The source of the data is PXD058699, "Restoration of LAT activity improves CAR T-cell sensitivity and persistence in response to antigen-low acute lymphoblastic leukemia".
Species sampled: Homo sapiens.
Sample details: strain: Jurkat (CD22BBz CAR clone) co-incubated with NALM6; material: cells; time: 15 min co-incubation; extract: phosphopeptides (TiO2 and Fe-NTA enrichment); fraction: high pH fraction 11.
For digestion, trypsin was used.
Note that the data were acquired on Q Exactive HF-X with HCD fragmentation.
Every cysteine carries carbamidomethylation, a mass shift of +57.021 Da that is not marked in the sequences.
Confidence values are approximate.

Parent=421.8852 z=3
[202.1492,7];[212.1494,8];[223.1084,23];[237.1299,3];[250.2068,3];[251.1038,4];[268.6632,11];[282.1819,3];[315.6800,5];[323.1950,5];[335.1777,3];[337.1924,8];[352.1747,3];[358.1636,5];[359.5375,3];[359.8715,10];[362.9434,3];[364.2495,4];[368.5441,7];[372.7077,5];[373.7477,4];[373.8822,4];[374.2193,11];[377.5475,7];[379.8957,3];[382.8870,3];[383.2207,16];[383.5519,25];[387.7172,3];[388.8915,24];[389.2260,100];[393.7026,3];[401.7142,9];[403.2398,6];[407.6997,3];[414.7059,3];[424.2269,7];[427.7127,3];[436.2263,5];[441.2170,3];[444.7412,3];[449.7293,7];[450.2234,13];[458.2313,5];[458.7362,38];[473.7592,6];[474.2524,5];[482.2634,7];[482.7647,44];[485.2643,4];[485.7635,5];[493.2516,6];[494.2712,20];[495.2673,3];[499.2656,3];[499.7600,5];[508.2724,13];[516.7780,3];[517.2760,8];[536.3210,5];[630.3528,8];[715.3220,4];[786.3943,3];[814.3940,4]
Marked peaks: 389.23 precursor-H3PO4+++; 482.76 y8++; 458.74 b8-H3PO4++; 508.27 b9-H3PO4++; 268.66 b5-H3PO4++; 401.71 b7-H3PO4++; 630.35 y5; 337.19 b6-H3PO4++; 202.15 b2-H3PO4; 473.76 y8-H2O++; 474.25 y8-NH3++; 536.32 b5-H3PO4; 315.68 y5++; 364.25 y3; 335.18 internal-GR(+6.02)D; 250.21 y2
Top hit: S(+79.97)K(+4.03)GR(+6.02)DHENVK(+4.03) - 99%
Chemical formula: C41[13C]6H73[2H]8N18O20P
Precursor mass error: +1.7 ppm
Intensity explained: 46%